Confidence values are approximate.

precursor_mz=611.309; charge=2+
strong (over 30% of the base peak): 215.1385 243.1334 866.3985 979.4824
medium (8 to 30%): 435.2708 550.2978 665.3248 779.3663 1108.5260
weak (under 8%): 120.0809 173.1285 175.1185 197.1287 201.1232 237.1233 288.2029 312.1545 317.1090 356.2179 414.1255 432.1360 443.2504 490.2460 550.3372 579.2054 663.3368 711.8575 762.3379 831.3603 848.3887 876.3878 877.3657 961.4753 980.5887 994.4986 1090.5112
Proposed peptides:
- LEISNDDFIR - high
PTMs: none
Molecular formula: C53H84N14O19
Calculated mass: 1220.6037 Da
Matched intensity: 95%
Cleavages seen: 9 of 9
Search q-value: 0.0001
Taxon: Staphylococcus aureus
Observed mass: 1220.603 Da
Explained peaks: 120.0809 F immonium; 173.1285 int(IS-CO); 175.1185 y1; 201.1232 int(IS); 215.1385 a2; 243.1334 b2; 288.2029 y2; 317.1090 int(SND); 356.2179 b3; 432.1360 int(SNDD); 435.2708 y3; 443.2504 b4; 490.2460 y8++; 550.2978 y4; 665.3248 y5; 762.3379 y6-NH3; 779.3663 y6; 848.3887 y7-H2O; 866.3985 y7; 961.4753 y8-H2O; 979.4824 y8; 1090.5112 y9-H2O; 1108.5260 y9

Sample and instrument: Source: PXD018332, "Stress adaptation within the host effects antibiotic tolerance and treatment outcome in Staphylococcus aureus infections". Source organism: Staphylococcus aureus. The peptides result from digestion with trypsin. MS/MS acquired on Q Exactive.